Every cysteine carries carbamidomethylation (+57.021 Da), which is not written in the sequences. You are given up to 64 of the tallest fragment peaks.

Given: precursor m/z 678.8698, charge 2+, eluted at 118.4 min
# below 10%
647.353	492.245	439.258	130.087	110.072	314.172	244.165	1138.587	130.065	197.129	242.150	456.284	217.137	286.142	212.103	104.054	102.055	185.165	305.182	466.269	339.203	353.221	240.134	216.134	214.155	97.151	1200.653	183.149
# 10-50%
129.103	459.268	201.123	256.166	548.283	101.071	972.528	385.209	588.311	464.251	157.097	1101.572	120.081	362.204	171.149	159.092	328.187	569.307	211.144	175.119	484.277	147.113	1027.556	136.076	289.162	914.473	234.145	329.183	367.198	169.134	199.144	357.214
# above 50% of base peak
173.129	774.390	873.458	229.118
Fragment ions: 102.055 (imm(E)); 129.103 (a2+); 157.097 (b2+); 159.092 (imm(W)); 171.149 (internal VV-CO); 175.119 (y1+); 199.144 (internal VV); 201.123 (internal VE-CO); 229.118 (internal VE); 256.166 (b3+); 289.162 (y3+); 328.187 (internal VVE); 357.214 (a4+); 367.198 (b4-H2O+); 385.209 (b4+); 456.284 (a5+); 459.268 (y5+); 466.269 (b5-H2O+); 484.277 (b5+); 588.311 (y6+); 774.390 (y7+); 873.458 (y8+); 972.528 (y9+); 1101.572 (y10+)
Matches:
1. GVVEVVWEGLGGR 99%
Mods: none; Molecular formula: C61H97N17O18; Calculated monoisotopic mass: 1355.7197 Da; Error: +3.9 ppm; Intensity explained: 55%; Backbone bonds with an ion: 9 of 12; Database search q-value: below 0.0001; Protein match: Paralemmin-3 (Palm3, A2TJV2); Protein positions: 282-294; Species: Mus musculus; Neutral mass: 1355.725 Da; Order not shown by the fragments: G1-V2, G9-L10

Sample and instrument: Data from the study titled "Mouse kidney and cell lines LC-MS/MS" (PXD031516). Source species: Mus musculus. Recorded for this sample: genotype: wild type. Cleavage enzyme: trypsin. Ion dissociation was performed by HCD.